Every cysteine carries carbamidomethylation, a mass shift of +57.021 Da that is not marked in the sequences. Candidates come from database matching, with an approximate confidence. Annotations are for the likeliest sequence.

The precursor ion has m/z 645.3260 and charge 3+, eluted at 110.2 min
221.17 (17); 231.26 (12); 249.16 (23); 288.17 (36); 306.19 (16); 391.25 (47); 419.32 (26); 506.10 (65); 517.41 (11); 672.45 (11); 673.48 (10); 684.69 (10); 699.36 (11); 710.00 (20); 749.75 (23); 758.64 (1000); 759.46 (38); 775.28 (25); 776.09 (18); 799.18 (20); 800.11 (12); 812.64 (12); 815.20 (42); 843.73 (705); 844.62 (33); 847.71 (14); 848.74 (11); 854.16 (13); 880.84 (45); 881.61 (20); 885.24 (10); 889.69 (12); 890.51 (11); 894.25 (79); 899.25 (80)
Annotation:
* 249.16 = b2
* 288.17 = b3-H2O
* 391.25 = a4
* 419.32 = b4
* 506.10 = y13^3+
* 758.64 = y13^2+
* 815.20 = y14^2+
* 843.73 = y15^2+
* 894.25 = y16^2+
Best match: FTGLPYQEADLLSQSHK
Certainty: highly likely
Next best: n/a
Theoretical neutral mass: 1932.9581 Da
Bond coverage: 4 of 16
Measured neutral mass: 1932.956 Da
Order not shown by the fragments: P5-K17

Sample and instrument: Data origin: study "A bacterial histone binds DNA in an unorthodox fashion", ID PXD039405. Recorded for this sample: organism: Bdellovibrio bacteriovorus; material: cells; extract: sucrose gradient top fraction (soluble cytosolic proteins); method: LTQ Orbitrap Velos, CID, 120 min stepped gradient. The peptides result from digestion with trypsin. The data were collected using CID fragmentation. Low-resolution MS/MS; allow 0.5 m/z on fragment masses.